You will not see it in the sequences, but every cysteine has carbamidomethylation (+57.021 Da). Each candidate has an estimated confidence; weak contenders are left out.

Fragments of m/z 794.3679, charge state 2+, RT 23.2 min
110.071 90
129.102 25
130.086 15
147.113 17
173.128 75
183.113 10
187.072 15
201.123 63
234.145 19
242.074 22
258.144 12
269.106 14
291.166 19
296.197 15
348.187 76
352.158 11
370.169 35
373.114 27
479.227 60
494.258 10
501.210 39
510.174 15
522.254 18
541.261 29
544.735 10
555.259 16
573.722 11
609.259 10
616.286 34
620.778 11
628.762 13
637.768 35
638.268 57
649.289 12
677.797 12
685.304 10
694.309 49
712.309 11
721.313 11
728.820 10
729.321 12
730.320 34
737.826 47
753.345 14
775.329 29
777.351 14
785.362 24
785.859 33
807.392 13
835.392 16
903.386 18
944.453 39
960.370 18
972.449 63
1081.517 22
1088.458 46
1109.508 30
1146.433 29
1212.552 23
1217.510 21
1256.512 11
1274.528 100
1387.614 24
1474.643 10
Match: unassigned
Observed mass: 1586.721 Da

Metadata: The analysed material came from Mus musculus. Experimental condition: strain: CD1; material: plasma; extract: heparin-bound fraction; health: normal pancreas. Proteins were subjected to digestion with trypsin. The mass spectrometer used for acquisition was Q Exactive.